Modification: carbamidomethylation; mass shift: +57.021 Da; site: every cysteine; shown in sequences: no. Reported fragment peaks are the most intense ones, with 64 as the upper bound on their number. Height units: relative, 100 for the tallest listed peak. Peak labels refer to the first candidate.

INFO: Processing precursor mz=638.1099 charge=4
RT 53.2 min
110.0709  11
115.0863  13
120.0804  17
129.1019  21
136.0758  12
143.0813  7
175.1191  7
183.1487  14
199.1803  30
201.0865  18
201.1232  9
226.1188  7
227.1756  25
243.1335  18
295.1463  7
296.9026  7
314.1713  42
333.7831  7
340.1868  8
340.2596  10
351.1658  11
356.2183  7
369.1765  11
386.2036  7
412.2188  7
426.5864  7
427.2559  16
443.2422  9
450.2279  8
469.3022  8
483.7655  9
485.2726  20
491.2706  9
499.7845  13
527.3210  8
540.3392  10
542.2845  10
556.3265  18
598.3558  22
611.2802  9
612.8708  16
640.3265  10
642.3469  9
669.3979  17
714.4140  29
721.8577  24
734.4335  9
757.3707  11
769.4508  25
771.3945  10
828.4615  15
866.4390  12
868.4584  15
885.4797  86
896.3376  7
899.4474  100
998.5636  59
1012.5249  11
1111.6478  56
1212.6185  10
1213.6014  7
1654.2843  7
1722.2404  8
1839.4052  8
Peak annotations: y6 at 714.4140 | y7 +N at 828.4615 | y8 +G at 885.4797 | y8^2+ at 443.2422 | y9 +I at 998.5636 | y9^2+ at 499.7845 | y10 +L at 1111.6478 | y10^2+ at 556.3265 | y11^2+ +I at 612.8708 | y14^2+ +AEL at 769.4508 | b2 +AA at 143.0813 | b4 +DK at 386.2036 | b5 +V at 485.2726 | b6 +L at 598.3558 | b7 +A at 669.3979 | b9 +DD at 899.4474 | b9^2+ at 450.2279 | b10 +I at 1012.5249 | b11^2+ +A at 542.2845 | b12 +E at 1212.6185 | y1-H2O at 129.1019 | y8-NH3 at 868.4584 | y9-NH3^2+ at 491.2706 | b4-NH3 at 369.1765 | a2 at 115.0863 | int LI-CO at 199.1803 | int AE at 201.0865 | int LI at 227.1756 | int EL at 243.1335 | int IAE at 314.1713 | int LIL at 340.2596 | int ELI at 356.2183 | int IAEL at 427.2559 | int ELIL at 469.3022
Peptide matches:
1. AADKVLADDIAELILIGNPDNIKK, probability 99%
Modifications: none | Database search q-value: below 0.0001 | Protein match: Phosphate acetyltransferase (pta, A0A2A6EL80) | Protein positions: 31-54 | Taxon: Prevotella intermedia | Neutral mass: 2548.410 Da | Residues whose order the peaks leave open: D3-K4, P19-K24

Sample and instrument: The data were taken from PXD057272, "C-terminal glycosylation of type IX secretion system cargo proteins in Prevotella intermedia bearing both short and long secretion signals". Sample origin: Prevotella intermedia ATCC 25611 = DSM 20706. Experimental condition: strain: ATCC 25611; medium: brain-heart infusion and tryptic soy broth with hemin, vitamin K and cysteine; time: 24 h growth. Protease for the digest: trypsin. The peptides were measured on Orbitrap Fusion Lumos.